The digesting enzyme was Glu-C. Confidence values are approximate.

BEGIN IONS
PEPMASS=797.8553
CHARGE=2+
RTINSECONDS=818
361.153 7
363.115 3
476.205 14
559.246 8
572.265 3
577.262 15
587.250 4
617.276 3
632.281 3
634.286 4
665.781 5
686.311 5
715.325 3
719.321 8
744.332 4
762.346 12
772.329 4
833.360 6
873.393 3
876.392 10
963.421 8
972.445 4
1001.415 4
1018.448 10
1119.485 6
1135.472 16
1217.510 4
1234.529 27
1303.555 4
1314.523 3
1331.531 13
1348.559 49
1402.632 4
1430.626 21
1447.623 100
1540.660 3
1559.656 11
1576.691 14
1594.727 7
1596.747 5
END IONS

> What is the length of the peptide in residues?
The peptide has 15 residues.

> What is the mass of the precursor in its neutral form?
1593.696 Da, calculated as (m/z − 1.00728) × 2.

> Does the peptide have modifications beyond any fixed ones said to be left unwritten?
Yes, the peptide carries oxidation on M1.

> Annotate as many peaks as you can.
y6 (632.281), y7 (719.321), y8 (833.360), y10 (1018.448), y11 (1119.485), b5 (577.262), b6 (634.286), b7 (762.346), b8 (876.392), b9 (963.421), b11 (1135.472), b12 (1234.529), b13 (1348.559), b14 (1447.623), y10-NH3 (1001.415), b5-H2O (559.246), b7-H2O (744.332), b12-NH3 (1217.510), b13-NH3 (1331.531), b14-NH3 (1430.626)

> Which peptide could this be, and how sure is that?
M(+15.99)SQLTGQNSGDVNVE
How sure: 0.99

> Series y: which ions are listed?
y6, y7, y8, y10 and y11.

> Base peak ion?
For m/z 1447.623, the assignment is b14: the first 14 residues (MSQLTGQNSGDVNV), charge 1+.

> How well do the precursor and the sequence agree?
The m/z calculates to 797.8543, so the error is +1.2 ppm.

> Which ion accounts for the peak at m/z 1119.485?
The signal at m/z 1119.485 corresponds to y11, namely the last 11 residues (TGQNSGDVNVE), charge 1+.